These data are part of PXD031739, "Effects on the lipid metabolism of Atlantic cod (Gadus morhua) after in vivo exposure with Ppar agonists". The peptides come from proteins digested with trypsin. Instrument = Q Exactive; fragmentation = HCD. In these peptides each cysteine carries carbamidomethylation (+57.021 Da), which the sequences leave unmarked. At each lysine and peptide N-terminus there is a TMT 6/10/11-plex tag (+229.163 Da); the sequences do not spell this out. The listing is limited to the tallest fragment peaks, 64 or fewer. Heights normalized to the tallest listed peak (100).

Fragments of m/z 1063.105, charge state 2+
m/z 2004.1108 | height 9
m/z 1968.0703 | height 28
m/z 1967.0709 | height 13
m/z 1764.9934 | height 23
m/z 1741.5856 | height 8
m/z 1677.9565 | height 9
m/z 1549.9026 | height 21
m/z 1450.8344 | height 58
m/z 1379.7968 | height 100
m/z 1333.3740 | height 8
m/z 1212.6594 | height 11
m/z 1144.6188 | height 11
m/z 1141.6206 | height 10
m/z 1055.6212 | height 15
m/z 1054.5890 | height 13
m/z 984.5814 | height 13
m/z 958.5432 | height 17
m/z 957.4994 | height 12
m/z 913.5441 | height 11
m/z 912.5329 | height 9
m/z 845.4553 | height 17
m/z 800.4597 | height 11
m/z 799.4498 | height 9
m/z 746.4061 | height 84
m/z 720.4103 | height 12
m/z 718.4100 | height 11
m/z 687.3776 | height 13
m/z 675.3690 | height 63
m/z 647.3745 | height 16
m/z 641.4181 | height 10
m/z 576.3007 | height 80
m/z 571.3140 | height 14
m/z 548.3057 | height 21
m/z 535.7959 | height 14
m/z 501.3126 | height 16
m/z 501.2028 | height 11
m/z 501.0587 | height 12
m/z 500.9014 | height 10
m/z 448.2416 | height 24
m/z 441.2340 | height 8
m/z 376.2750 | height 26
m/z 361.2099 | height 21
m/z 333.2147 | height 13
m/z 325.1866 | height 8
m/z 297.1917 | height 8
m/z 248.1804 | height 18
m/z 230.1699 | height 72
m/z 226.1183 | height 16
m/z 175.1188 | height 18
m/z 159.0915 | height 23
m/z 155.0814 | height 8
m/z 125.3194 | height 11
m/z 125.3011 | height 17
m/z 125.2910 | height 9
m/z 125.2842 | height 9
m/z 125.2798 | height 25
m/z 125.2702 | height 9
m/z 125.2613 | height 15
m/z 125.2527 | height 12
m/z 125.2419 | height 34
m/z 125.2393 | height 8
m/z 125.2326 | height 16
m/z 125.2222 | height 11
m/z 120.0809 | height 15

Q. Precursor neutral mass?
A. Evaluating 2 × (m/z − 1.00728) gives 2124.195 Da.

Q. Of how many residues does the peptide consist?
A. The peptide is 19 residues long.

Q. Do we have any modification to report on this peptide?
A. No, nothing to report.

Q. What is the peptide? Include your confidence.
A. MSQVAPNLAALIGEVVGAR
Match probability: 99%
Could also be: none in contention

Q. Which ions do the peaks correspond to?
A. y(1) 175.1188; cleaved tag 230.1699; PNL internal 325.1866; a(1) 333.2147; b(1) 361.2099; b(2) 448.2416; y(5) 501.3126; a(3) 548.3057; b(3) 576.3007; a(4) 647.3745; b(4) 675.3690; y(7) 687.3776; a(5) 718.4100; b(5) 746.4061; y(8) 800.4597; y(9) 913.5441; b(7) 957.4994; y(10) 984.5814; parent-NH3^2 1054.5890; y(11) 1055.6212; b(9) 1141.6206; b(10) 1212.6594; y(14) 1379.7968; y(15) 1450.8344; y(16) 1549.9026; y(17) 1677.9565; y(18) 1764.9934

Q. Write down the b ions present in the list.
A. b1, b2, b3, b4, b5, b7, b9 and b10.

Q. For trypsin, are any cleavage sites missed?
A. Missed cleavages: none.